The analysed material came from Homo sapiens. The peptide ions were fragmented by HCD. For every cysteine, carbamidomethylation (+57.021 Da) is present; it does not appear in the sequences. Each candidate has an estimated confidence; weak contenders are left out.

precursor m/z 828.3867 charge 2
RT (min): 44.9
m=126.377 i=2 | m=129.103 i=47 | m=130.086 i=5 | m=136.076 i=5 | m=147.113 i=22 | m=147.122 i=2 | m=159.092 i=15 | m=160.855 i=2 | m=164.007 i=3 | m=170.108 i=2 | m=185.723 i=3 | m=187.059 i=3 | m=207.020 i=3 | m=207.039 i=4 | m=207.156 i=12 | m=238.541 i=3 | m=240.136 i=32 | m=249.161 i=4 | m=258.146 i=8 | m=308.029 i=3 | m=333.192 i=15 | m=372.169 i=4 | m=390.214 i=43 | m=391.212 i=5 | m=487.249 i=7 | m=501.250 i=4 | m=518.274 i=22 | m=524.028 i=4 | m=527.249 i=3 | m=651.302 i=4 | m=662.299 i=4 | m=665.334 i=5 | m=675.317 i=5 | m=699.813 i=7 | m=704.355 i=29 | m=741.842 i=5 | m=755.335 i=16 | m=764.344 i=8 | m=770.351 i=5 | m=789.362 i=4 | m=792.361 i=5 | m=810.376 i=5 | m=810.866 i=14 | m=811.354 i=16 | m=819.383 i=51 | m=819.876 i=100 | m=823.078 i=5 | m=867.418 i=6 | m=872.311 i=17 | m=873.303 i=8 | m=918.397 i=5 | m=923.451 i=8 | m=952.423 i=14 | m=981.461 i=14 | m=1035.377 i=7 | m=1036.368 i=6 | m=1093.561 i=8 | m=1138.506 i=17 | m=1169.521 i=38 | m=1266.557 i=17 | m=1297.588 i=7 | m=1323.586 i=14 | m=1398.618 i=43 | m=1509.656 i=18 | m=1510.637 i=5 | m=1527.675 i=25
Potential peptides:
1. KETQGMNYWQGWK, probability 0.99
Calculated mass: 1654.7562 Da
Backbone bonds with an ion: 11 of 12
Residues the ladder does not order: G5-M6
Fragment annotation: 147.113 y1, 333.192 y2, 390.214 y3, 518.274 y4, 704.355 y5, 867.418 y6, 981.461 y7, 1169.521 y9, 1297.588 y10, 1398.618 y11, 699.813 y11++, 1527.675 y12, 764.344 y12++, 258.146 b2, 487.249 b4, 675.317 b6, 789.362 b7, 952.423 b8, 1138.506 b9, 1266.557 b10, 1323.586 b11, 662.299 b11++, 1509.656 b12, 755.335 b12++, 129.103 y1-H2O, 130.086 y1-NH3, 501.250 y4-NH3, 1510.637 y12-NH3, 240.136 b2-H2O, 527.249 b5-NH3, 819.383 p-H2O++, 819.876 p-NH3++, 372.169 WQG internal, 136.076 immonium Y, 159.092 immonium W